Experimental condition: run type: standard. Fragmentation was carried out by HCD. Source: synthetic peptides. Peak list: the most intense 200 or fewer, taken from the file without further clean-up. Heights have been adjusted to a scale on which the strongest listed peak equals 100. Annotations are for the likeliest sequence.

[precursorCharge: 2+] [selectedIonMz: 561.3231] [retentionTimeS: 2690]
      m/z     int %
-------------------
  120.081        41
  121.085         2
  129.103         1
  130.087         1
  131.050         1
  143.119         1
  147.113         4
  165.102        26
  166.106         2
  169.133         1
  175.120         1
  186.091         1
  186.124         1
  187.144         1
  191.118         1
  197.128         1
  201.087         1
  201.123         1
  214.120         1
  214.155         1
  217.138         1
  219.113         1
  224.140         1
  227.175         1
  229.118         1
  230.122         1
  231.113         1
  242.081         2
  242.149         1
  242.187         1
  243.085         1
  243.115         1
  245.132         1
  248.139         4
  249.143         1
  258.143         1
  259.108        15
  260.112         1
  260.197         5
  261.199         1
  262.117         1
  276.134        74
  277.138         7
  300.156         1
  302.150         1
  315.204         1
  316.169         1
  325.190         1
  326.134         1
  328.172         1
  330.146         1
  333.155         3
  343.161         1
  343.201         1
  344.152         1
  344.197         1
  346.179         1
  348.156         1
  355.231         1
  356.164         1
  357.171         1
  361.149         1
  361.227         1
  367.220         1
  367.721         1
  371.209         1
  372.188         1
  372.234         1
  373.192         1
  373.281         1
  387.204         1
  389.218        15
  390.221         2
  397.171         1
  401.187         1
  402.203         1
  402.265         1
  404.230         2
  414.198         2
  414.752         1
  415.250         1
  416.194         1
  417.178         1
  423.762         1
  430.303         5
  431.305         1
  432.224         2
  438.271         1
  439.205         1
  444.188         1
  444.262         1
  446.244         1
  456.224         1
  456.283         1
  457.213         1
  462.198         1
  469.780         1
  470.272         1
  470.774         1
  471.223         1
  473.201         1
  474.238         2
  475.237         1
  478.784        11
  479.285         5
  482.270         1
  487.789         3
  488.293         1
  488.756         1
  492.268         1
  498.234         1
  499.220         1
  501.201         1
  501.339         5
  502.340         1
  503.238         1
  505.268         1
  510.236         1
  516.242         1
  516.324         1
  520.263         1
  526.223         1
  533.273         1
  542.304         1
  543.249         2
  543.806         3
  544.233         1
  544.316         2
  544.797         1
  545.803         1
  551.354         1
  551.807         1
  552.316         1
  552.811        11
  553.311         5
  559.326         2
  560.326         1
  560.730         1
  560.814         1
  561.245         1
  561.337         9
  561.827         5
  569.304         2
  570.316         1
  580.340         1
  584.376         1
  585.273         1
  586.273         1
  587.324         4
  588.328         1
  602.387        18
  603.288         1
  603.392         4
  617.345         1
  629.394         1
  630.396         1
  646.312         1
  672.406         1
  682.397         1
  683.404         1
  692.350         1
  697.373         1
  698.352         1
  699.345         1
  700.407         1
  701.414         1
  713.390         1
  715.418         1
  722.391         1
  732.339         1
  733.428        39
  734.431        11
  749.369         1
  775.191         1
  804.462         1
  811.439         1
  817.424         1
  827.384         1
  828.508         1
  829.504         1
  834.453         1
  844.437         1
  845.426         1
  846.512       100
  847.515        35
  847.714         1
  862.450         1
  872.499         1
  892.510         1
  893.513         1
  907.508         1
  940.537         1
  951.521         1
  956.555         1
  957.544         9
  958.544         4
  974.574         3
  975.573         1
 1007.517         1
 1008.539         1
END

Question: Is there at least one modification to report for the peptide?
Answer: No, none to report.

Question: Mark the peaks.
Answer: 120.081 (imm F); 121.085 (imm F 13C); 129.103 (y1-H2O); 130.087 (y1-NH3); 147.113 (y1); 214.155 (int(QL-CO)); 217.138 (int(LM-CO)); 227.175 (int(II)); 242.149 (int(QL)); 242.187 (y2-H2O); 245.132 (int(LM)); 248.139 (a2); 249.143 (a2 13C); 259.108 (b2-NH3); 260.112 (b2-NH3 13C); 260.197 (y2); 261.199 (y2 13C); 276.134 (b2); 277.138 (b2 13C); 328.172 (int(LMT-H2O)); 343.201 (int(TAGI)); 346.179 (int(LMT)); 355.231 (int(AGII)); 361.227 (a3); 367.220 (y7^2); 367.721 (y7^2 13C); 371.209 (b3-H2O); 372.188 (b3-NH3); 373.192 (int(QLM)); 373.281 (y3); 389.218 (b3); 390.221 (b3 13C); 414.752 (y8-H2O^2); 415.250 (y8-H2O^2 13C); 423.762 (y8^2); 430.303 (y4); 431.305 (y4 13C); 474.238 (int(QLMT)); 478.784 (y9-H2O^2); 479.285 (y9-H2O^2 13C); 487.789 (y9^2); 488.293 (y9^2 13C); 492.268 (a4); 501.339 (y5); 502.340 (y5 13C); 503.238 (b4-NH3); 520.263 (b4); 552.316 (p-H2O^2); 552.811 (p-NH3^2); 553.311 (p-NH3^2 13C); 584.376 (y6-H2O); 602.387 (y6); 603.392 (y6 13C); 692.350 (b6); 715.418 (y7-H2O); 732.339 (b7-NH3); 733.428 (y7); 734.431 (y7 13C); 749.369 (b7); 828.508 (y8-H2O); 829.504 (y8-H2O 13C); 834.453 (a8); 844.437 (b8-H2O); 845.426 (b8-NH3); 846.512 (y8); 847.515 (y8 13C); 862.450 (b8); 956.555 (y9-H2O); 957.544 (y9-NH3); 958.544 (y9-NH3 13C); 974.574 (y9); 975.573 (y9 13C)

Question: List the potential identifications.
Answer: FQLMTAGIIK, 0.99

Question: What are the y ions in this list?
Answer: y1, y2, y3, y4, y5, y6, y7, y8 and y9.

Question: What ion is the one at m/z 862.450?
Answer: The ion at m/z 862.450 is b8, corresponding to the first 8 residues (FQLMTAGI), charge 1+.